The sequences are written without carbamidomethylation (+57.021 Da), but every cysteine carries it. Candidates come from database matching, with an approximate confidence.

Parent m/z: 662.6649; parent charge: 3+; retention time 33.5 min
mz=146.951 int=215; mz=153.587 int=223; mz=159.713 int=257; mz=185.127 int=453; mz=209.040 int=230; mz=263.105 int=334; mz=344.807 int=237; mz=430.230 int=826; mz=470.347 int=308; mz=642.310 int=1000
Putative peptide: IAMHLANQHQTVPDGPEK - 60%
Explained peaks:
| m/z | ion |
|---|---|
| 185.127 | b2 |
| 430.230 | y4 |
| 642.310 | y6 |

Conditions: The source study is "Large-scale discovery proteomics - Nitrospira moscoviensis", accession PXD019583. The biological material was derived from Nitrospira moscoviensis. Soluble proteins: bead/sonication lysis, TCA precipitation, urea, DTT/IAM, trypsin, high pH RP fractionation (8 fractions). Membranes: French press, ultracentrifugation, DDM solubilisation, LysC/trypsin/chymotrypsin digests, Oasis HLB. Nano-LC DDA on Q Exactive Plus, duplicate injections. Conditions of this sample: run type: fraction series; strain: M-1; genome: NZ_CP011801.1; material: cells; medium: NOB mineral salts medium with nitrite; setting: membrane bioreactor, steady state; extract: soluble protein fraction, high pH reversed-phase fractionated; fraction: high pH fraction 8. Peptides were generated by digestion with trypsin.